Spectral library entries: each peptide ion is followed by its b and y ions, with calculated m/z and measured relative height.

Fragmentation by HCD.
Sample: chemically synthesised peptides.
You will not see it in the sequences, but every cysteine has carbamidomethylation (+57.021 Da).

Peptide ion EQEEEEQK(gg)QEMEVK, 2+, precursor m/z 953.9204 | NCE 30
147.113 63 y1
246.181 90 y2
258.108 72 b2
375.224 38 y3
387.151 31 b3
506.264 76 y4
516.194 27 b4
635.307 76 y5
645.236 26 b5
763.365 96 y6
774.279 17 b6
825.370 29 y12^2+
880.868 27 b13^2+
902.337 14 b7
1005.503 100 y7
1133.562 73 y8
1262.604 67 y9
1391.647 68 y10
1520.690 32 y11
1649.732 33 y12

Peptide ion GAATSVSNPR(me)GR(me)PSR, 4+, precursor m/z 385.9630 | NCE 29
129.066 31 b2
175.119 2 y1
200.103 9 b3
285.175 2 y7^3+
293.675 2 y5^2+
323.190 3 y8^3+
352.200 18 y9^3+
385.223 29 y10^3+
414.234 96 y11^3+
447.916 100 y12^3+
471.595 72 y13^3+
484.281 3 y8^2+
527.797 13 y9^2+
577.331 10 y10^2+
620.847 22 y11^2+
671.371 3 y12^2+

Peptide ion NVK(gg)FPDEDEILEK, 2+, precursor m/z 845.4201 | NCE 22
147.113 3 y1
214.119 9 b2
276.155 4 y2
389.239 6 y3
456.257 62 b3
502.324 2 y4
603.325 43 b4
631.366 2 y5
738.864 78 y11^2+
788.399 20 y12^2+
875.436 4 y7
990.463 3 y8
1087.515 100 y9
1188.517 2 b9
1234.584 74 y10
1301.601 3 b10
1414.685 2 b11
1476.722 10 y11

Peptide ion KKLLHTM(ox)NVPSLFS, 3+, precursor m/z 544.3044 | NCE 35
106.050 37 y1
129.102 33 b2^2+
242.186 2 b4^2+
253.118 71 y2
257.197 5 b2
370.281 5 b3
434.757 1 b7^2+
483.365 6 b4
491.779 22 b8^2+
541.313 100 b9^2+
589.839 11 b10^2+
620.424 10 b5
633.355 49 b11^2+
689.897 48 b12^2+
721.472 2 b6
763.432 2 b13^2+
982.550 6 b8
1081.619 23 b9
1265.703 2 b11

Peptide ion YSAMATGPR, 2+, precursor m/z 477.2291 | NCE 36
175.119 10 y1
251.103 18 b2
272.172 6 y2
322.140 7 b3
329.193 17 y3
430.241 35 y4
501.278 74 y5
632.318 58 y6
703.356 100 y7
790.388 86 y8

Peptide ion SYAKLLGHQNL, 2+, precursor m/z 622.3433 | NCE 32
132.102 10 y1
246.145 17 y2
251.103 100 b2
322.140 29 b3
374.203 22 y3
435.745 18 b8^2+
450.235 16 b4
461.777 17 y8^2+
497.296 27 y9^2+
499.775 54 b9^2+
511.262 30 y4
556.796 47 b10^2+
563.319 55 b5
568.284 69 y5
578.827 9 y10^2+
676.403 31 b6
681.368 57 y6
733.424 14 b7
794.452 63 y7
870.483 66 b8
922.547 41 y8
993.584 54 y9
998.542 17 b9

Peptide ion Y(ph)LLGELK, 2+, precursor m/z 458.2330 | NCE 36
147.113 55 y1
260.197 92 y2
357.121 16 b2
389.239 8 y3
446.261 90 y4
470.205 2 b3
559.345 100 y5
672.429 15 y6

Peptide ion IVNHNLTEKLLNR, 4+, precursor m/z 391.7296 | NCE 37
175.119 41 y1
213.160 4 b2
289.162 27 y2
322.216 5 y5^2+
402.246 92 y3
413.239 2 y10^3+
493.803 2 y8^2+
515.330 100 y4
550.825 2 y9^2+
578.305 5 b5
619.354 4 y10^2+
643.425 32 y5
772.468 16 y6
873.515 15 y7
986.599 9 y8
1100.642 9 y9